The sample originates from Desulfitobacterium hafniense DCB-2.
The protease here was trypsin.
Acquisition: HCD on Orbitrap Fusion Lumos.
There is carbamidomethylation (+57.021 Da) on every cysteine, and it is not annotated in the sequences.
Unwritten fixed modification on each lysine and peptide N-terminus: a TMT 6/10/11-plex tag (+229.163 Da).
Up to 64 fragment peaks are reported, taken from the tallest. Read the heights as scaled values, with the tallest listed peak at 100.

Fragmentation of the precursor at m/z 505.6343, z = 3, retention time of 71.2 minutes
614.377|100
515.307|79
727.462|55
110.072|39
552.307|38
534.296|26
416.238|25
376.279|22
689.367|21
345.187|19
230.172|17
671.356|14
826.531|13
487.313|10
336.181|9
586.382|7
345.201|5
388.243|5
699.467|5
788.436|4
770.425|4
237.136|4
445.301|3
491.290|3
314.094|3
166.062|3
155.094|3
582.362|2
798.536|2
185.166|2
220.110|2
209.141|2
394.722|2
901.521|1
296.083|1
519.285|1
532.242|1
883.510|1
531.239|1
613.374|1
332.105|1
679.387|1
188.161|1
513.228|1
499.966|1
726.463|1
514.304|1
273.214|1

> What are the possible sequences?
DAVVLVH[+15.9949]CK, 0.90

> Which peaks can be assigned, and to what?
376.279 y1 +K
689.367 y3 +H[+15.9949]C
345.187 y3++
788.436 y4 +V
394.722 y4++
901.521 y5 +L
345.201 b1 +D
416.238 b2 +A
515.307 b3 +V
614.377 b4 +V
727.462 b5 +L
826.531 b6 +V
519.285 y2-NH3
671.356 y3-H2O
770.425 y4-H2O
388.243 a2
487.313 a3
586.382 a4
699.467 a5
798.536 a6
314.094 internal H[+15.9949]C
110.072 immonium H
230.172 tag ion

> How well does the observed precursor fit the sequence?
Referenced to the computed m/z of 505.6304, the error is +7.8 ppm.